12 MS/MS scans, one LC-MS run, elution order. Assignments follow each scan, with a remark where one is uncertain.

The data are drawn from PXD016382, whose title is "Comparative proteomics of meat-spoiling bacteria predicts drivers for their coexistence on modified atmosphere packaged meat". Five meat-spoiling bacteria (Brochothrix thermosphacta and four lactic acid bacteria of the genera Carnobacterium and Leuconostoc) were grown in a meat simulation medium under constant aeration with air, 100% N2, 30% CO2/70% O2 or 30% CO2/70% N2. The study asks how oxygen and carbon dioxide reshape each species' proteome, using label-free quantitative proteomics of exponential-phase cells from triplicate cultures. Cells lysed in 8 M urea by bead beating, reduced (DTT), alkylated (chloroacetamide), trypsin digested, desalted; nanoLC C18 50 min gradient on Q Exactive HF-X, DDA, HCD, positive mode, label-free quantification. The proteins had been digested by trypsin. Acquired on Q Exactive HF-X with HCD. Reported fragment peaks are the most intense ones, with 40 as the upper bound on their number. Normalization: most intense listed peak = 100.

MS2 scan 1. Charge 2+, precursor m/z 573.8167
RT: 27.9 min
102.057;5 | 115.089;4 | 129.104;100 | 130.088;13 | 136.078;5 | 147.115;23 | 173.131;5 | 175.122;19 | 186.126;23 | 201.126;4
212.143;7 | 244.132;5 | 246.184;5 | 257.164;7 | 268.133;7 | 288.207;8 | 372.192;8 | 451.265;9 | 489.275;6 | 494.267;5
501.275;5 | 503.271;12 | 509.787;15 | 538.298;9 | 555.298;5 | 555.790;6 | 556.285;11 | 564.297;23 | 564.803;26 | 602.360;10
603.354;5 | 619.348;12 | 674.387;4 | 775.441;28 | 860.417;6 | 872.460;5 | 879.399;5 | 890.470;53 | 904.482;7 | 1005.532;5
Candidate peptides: {"AGKN[+0.9840]GVTEITR": "secure, 99%"}
Mods: deamidation on N4; Formula: C47H83N15O18; Theoretical neutral mass: 1145.6041 Da; Explained intensity: 32%; Cleavages seen: 6 of 10; Species: Carnobacterium divergens
Labelled peaks: {"102.06": "Imm-E", "175.12": "y1", "257.16": "b3", "372.19": "b4", "501.28": "y4-NH3", "509.79": "y9++", "538.30": "y10++", "619.35": "y5", "775.44": "y7", "872.46": "y8-H2O", "890.47": "y8"}

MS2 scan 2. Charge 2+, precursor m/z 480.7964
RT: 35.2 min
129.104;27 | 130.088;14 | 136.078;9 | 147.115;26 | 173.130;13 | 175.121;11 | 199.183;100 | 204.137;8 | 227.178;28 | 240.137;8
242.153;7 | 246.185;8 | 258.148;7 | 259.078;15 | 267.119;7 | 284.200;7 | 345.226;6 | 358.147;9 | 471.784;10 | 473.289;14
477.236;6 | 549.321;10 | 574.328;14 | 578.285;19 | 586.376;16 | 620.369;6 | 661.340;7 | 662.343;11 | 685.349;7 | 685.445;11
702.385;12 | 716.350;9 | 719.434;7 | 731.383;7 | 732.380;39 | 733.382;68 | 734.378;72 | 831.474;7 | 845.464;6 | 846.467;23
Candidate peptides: {"QIVTVVSSK": "uncertain, 45%"}
Labelled peaks: {"129.10": "y1-H2O", "130.09": "y1-NH3", "147.12": "y1", "242.15": "b2", "471.78": "p-H2O++", "620.37": "y6", "719.43": "y7"}

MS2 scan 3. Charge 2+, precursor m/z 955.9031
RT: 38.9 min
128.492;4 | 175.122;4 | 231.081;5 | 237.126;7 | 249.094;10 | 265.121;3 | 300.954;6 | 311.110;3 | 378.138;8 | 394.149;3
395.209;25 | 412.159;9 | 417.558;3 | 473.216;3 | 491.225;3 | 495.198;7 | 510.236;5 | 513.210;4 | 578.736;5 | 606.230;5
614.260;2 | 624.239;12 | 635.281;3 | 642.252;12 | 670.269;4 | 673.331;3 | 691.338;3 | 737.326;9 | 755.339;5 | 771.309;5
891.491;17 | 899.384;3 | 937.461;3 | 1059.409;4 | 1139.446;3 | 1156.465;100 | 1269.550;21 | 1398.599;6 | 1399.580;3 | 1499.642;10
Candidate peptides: {"TYM[+15.9949]TELPC[+57.0215]QTC[+57.0215]N[+0.9840]GYR": "secure, 99%"}
Mods: oxidation on M3, carbamidomethylation on C8, carbamidomethylation on C11 and deamidation on N12; Formula: C78H119N21O29S3; Theoretical neutral mass: 1909.7645 Da; Explained intensity: 85%; Cleavages seen: 11 of 14; Species: Carnobacterium divergens
Labelled peaks: {"175.12": "y1", "231.08": "internal M[+15.9949]T-H2O", "237.13": "a2", "249.09": "internal M[+15.9949]T", "265.12": "b2", "311.11": "internal YM[+15.9949]", "378.14": "internal M[+15.9949]TE", "394.15": "b3-H2O", "395.21": "y3", "412.16": "b3", "491.23": "internal M[+15.9949]TEL", "495.20": "b4-H2O", "510.24": "y4", "513.21": "b4", "578.74": "y9++", "614.26": "a5", "624.24": "b5-H2O", "635.28": "y10++", "642.25": "b5", "670.27": "y5", "691.34": "b6-CH4SO", "737.33": "b6-H2O", "755.34": "b6", "899.38": "y7", "1059.41": "y8", "1139.45": "y9-NH3", "1156.47": "y9", "1269.55": "y10", "1398.60": "y11", "1499.64": "y12"}

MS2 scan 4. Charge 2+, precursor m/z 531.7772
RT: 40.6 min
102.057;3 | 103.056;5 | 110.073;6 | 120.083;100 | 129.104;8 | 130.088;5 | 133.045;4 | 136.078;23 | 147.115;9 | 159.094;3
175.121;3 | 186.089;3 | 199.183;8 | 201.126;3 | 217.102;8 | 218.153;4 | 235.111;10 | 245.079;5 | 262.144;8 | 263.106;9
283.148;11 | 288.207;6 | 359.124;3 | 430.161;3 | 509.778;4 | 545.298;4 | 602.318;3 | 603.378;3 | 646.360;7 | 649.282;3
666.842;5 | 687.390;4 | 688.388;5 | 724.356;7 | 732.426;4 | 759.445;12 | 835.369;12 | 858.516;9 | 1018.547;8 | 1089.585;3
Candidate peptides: {"IIWEESER isolated at M+1": "uncertain, 55%"}
Labelled peaks: {"159.09": "Imm-W", "175.12": "y1", "199.18": "a2", "649.28": "y5", "835.37": "y6"}

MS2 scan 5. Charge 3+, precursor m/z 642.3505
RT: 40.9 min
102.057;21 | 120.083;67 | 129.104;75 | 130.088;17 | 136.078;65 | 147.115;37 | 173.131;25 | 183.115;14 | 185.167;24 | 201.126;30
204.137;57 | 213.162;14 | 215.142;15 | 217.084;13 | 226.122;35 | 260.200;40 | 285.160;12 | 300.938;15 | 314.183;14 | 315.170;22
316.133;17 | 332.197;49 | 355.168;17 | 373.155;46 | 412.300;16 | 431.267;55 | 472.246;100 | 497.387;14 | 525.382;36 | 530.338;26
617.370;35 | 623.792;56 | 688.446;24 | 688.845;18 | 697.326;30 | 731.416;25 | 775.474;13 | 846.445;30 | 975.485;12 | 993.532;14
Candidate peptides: {"KIGIIYSSSEDNSVVQGK isolated at M+1": "secure, 99%"}
Mods: none; Formula: C83H138N22O30; Theoretical neutral mass: 1922.9949 Da; Explained intensity: 54%; Cleavages seen: 13 of 17
Labelled peaks: {"102.06": "Imm-E", "129.10": "y1-H2O", "130.09": "y1-NH3", "136.08": "Imm-Y", "147.12": "y1", "204.14": "y2", "217.08": "internal SE", "285.16": "internal VQG", "315.17": "y3-NH3", "332.20": "y3", "412.30": "b4", "431.27": "y4", "497.39": "a5", "525.38": "b5", "530.34": "y5", "617.37": "y6", "688.45": "b6", "688.85": "b13-H2O++", "731.42": "y7", "775.47": "b7", "846.45": "y8", "975.49": "y9"}

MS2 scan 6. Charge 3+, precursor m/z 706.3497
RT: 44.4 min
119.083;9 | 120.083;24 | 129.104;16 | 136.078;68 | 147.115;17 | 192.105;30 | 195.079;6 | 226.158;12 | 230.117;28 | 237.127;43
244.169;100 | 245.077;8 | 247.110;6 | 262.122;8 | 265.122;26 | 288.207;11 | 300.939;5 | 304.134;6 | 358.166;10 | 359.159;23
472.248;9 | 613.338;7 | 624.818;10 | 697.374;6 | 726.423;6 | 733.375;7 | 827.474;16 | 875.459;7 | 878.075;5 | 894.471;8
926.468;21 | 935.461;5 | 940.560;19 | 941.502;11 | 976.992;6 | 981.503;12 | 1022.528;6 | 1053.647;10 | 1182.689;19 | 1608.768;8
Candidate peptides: {"YTGTDLTSTLQM[+15.9949]TAEKDPK isolated at M+1": "probable, 90%"}
Mods: oxidation on M12; Formula: C89H146N22O35S; Theoretical neutral mass: 2115.0042 Da; Explained intensity: 52%; Cleavages seen: 6 of 18
Labelled peaks: {"129.10": "y1-H2O", "136.08": "Imm-Y", "147.12": "y1", "226.16": "y2-H2O", "237.13": "a2", "244.17": "y2", "247.11": "b2-H2O", "265.12": "b2", "304.13": "b3-H2O", "733.38": "y13++", "894.47": "y17-CH4SO++", "926.47": "y17++", "935.46": "y8", "976.99": "y18++"}

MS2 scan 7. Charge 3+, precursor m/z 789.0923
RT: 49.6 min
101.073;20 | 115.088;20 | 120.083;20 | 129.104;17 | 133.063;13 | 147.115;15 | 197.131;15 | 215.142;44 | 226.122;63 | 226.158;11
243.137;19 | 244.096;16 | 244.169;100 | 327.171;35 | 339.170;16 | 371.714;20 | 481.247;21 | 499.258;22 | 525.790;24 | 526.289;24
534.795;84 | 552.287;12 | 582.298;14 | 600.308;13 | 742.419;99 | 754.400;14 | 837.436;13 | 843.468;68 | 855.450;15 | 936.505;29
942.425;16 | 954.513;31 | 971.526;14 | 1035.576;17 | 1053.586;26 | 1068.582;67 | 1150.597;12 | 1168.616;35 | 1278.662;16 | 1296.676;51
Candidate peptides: {"ELNFIHTVVDQPQTPTNSVPK isolated at M+1": "secure, 99%"}
Mods: none; Formula: C105H166N28O34; Theoretical neutral mass: 2363.2121 Da; Explained intensity: 92%; Cleavages seen: 12 of 20
Labelled peaks: {"101.07": "Imm-Q", "120.08": "Imm-F", "129.10": "y1-H2O", "147.12": "y1", "197.13": "internal VP", "215.14": "a2", "226.12": "internal QP", "226.16": "y2-H2O", "243.14": "b2", "244.10": "internal DQ", "244.17": "y2", "327.17": "internal PQT", "339.17": "b3-H2O", "371.71": "y7++", "499.26": "internal PTNSV", "525.79": "y10-H2O++", "526.29": "y10-H2O++ M+1", "534.80": "y10++", "600.31": "b5-NH3", "742.42": "y7", "754.40": "b6", "837.44": "b7-H2O", "843.47": "y8", "855.45": "b7", "936.51": "b8-H2O", "954.51": "b8", "971.53": "y9", "1035.58": "b9-H2O", "1053.59": "b9", "1068.58": "y10", "1150.60": "b10-H2O", "1168.62": "b10", "1278.66": "b11-H2O", "1296.68": "b11"}

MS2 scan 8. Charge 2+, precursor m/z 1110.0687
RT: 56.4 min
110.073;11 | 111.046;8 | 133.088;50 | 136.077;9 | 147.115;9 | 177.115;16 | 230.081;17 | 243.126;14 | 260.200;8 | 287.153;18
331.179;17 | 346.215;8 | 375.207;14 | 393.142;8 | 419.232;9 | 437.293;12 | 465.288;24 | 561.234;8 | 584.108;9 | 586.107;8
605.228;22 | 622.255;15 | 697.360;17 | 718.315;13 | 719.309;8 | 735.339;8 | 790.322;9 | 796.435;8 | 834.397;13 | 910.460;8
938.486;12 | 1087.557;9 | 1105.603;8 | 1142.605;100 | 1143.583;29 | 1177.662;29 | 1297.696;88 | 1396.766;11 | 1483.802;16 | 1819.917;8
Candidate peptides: {"DNYTGALSVPIYQVSTYAQK isolated at M+1": "secure, 99%"}
Mods: none; Formula: C100H152N24O33; Theoretical neutral mass: 2217.0954 Da; Explained intensity: 36%; Cleavages seen: 11 of 19
Labelled peaks: {"136.08": "Imm-Y", "147.12": "y1", "230.08": "b2", "346.22": "y3", "393.14": "b3", "605.23": "b6-NH3", "622.26": "b6", "697.36": "y6", "718.32": "b7-NH3", "735.34": "b7", "796.44": "y7", "1087.56": "y9", "1297.70": "y11", "1396.77": "y12", "1483.80": "y13"}

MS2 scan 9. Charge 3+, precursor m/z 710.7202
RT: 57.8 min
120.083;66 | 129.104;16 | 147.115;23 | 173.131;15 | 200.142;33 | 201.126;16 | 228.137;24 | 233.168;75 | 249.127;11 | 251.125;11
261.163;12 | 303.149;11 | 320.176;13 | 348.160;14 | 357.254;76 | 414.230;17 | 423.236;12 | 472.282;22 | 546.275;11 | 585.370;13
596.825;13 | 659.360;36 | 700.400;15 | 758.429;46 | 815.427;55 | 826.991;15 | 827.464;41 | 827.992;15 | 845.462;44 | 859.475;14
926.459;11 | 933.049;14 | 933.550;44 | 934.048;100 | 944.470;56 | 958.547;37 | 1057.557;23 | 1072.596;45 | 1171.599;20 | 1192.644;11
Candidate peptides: {"YRPELVSLNLEDDIDPLK isolated at M+1": "secure, 99%"}
Mods: none; Formula: C95H153N23O32; Theoretical neutral mass: 2128.1052 Da; Explained intensity: 60%; Cleavages seen: 14 of 17; Species: Carnobacterium divergens
Labelled peaks: {"129.10": "y1-H2O", "147.12": "y1", "173.13": "internal SL-CO", "200.14": "internal LN-CO", "201.13": "internal SL", "228.14": "internal LN", "303.15": "b2-NH3", "320.18": "b2", "357.25": "y3", "414.23": "b7-H2O++", "423.24": "b7++", "472.28": "y4", "546.28": "b4", "585.37": "y5", "659.36": "b5", "700.40": "y6", "758.43": "b6", "815.43": "y7", "845.46": "b7", "926.46": "y8-H2O", "944.47": "y8", "958.55": "b8", "1057.56": "y9", "1072.60": "b9", "1171.60": "y10"}

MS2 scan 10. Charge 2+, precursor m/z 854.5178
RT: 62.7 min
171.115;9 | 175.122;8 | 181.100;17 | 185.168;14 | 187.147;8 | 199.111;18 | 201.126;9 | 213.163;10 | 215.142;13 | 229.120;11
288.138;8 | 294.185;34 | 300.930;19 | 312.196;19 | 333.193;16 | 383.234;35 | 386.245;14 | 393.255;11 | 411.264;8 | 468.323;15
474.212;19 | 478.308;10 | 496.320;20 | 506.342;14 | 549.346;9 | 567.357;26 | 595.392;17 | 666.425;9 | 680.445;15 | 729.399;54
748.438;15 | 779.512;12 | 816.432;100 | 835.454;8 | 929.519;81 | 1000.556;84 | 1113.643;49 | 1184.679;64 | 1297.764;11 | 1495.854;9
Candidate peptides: {"VLPTIALAISPLADSAR": "secure, 99%"}
Mods: none; Formula: C77H134N20O23; Theoretical neutral mass: 1706.9931 Da; Explained intensity: 84%; Cleavages seen: 10 of 16
Labelled peaks: {"171.12": "internal PT-CO", "175.12": "y1", "181.10": "internal PT-H2O", "185.17": "a2", "187.15": "internal TI-CO", "199.11": "internal PT", "201.13": "internal IS", "213.16": "b2", "215.14": "internal TI", "294.19": "internal LPT-H2O", "312.20": "internal LPT", "333.19": "y3", "383.23": "internal PTIA", "393.26": "b4-H2O", "411.26": "b4", "496.32": "internal PTIAL", "506.34": "b5-H2O", "567.36": "internal PTIALA", "595.39": "b6", "729.40": "y7", "748.44": "y15++", "779.51": "b8", "816.43": "y8", "929.52": "y9", "1000.56": "y10", "1113.64": "y11", "1184.68": "y12", "1297.76": "y13"}

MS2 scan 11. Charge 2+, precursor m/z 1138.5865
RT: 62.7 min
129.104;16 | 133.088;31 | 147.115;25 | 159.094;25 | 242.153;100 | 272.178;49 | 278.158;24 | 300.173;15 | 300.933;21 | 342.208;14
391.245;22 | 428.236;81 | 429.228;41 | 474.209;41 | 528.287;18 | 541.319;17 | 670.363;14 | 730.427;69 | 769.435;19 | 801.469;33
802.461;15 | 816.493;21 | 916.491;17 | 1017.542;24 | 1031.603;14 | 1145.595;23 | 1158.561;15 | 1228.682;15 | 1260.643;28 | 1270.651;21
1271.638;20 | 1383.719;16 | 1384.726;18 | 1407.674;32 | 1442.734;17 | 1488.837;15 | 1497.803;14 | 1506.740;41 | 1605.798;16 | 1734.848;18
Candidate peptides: {"LQWIEVVM[+15.9949]DQTDAPELLMK isolated at M+1": "secure, 99%"}
Mods: oxidation on M8; Formula: C101H163N23O32S2; Theoretical neutral mass: 2274.1276 Da; Explained intensity: 70%; Cleavages seen: 15 of 18
Labelled peaks: {"129.10": "y1-H2O", "147.12": "y1", "159.09": "Imm-W", "242.15": "b2", "272.18": "internal WI-CO", "278.16": "y2", "300.17": "internal WI", "342.21": "internal IEV", "391.25": "y3", "428.24": "b3", "528.29": "internal WIEV", "541.32": "b4", "670.36": "b5", "730.43": "y6", "769.44": "b6", "801.47": "y7", "916.49": "y8", "1017.54": "y9", "1145.60": "y10", "1260.64": "y11", "1407.67": "y12", "1442.73": "y13-CH4SO", "1506.74": "y13", "1605.80": "y14", "1734.85": "y15"}

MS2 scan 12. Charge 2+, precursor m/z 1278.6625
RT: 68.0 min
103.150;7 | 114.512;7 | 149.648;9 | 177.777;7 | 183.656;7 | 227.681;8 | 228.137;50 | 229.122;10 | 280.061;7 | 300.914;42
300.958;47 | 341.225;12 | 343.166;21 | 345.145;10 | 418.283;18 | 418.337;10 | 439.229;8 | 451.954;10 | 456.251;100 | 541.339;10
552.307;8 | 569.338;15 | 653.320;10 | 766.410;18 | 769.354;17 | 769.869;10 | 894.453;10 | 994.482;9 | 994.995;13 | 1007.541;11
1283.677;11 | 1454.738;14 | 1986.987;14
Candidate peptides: {"LNIDIPEAENYYILQIFETEK isolated at M+1": "favoured, 75%", "LNIDIPEAEN[+0.9840]YYILQIFETEK": "outside chance, 15%"}
The extra dalton could be deamidation or an isotope peak.
Species: Carnobacterium divergens
Labelled peaks under the best match: {"228.14": "b2", "229.12": "internal ID", "341.23": "b3", "343.17": "internal NID", "439.23": "b4-NH3", "456.25": "b4", "541.34": "a5", "552.31": "b5-NH3", "569.34": "b5", "653.32": "y5", "766.41": "y6", "894.45": "y7", "1007.54": "y8", "1283.68": "y10", "1986.99": "y16"}